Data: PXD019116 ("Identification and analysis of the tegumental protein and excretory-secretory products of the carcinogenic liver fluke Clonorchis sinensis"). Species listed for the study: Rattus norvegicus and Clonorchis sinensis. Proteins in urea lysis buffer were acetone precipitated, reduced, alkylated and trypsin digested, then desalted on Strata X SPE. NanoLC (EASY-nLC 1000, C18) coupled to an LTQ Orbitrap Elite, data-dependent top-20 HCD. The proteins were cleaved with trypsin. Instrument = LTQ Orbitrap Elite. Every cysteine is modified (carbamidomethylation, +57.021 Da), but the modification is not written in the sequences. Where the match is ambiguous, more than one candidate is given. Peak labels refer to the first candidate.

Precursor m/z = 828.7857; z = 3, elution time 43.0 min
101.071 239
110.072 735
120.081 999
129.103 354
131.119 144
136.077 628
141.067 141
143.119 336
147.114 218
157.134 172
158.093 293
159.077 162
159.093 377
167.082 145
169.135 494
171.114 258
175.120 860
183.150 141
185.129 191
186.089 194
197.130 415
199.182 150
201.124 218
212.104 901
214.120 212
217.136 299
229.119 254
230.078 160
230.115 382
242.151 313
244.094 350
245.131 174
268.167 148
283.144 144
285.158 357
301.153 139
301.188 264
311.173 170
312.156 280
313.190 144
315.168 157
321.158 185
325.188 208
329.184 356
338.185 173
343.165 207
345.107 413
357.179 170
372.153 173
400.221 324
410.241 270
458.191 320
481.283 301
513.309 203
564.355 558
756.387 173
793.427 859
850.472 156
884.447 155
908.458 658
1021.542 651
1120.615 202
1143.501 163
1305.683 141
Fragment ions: 101.07 = immonium Q, 136.08 = immonium Y, 141.07 = b2-18, 143.12 = internal AV-28, 157.13 = internal AL-28, 158.09 = y1-17, 159.08 = b2, 169.14 = internal PV-28, 171.11 = internal AV, 175.12 = y1, 185.13 = internal AL, 186.09 = internal NA, 197.13 = internal PV, 201.12 = internal ID-28, 212.10 = b3-18, 214.12 = internal VN, 229.12 = internal ID, 230.08 = internal DGG, 230.12 = b3, 242.15 = internal LQ, 244.09 = internal QD, 285.16 = internal VNA, 301.19 = a4, 311.17 = b4-18, 313.19 = internal ALQ, 321.16 = y2-17, 325.19 = internal QPV, 329.18 = b4, 338.19 = y2, 343.17 = internal IDGG, 345.11 = internal DGGD, 357.18 = internal LQD, 372.15 = internal QDQ, 400.22 = b5, 410.24 = internal PVVN, 481.28 = internal PVVNA, 513.31 = b6, 564.36 = y4, 756.39 = b8, 793.43 = y7, 884.45 = b9, 908.46 = y8, 1021.54 = y9, 1120.62 = y10, 1305.68 = y12
Proposed sequence: ASAVALQDQPVVNAVIDGGDIIYR
Confidence in the match: very high, 99%
Other possibilities: n/a
Mass error: +13.4 ppm | Matched intensity: 73% | Cleavages seen: 15 of 23 | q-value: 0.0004 | Measured neutral mass: 2483.335 Da | Order taken from the database: A1-S2, Q7-D8, P10-V12, N13-A14, G18-D20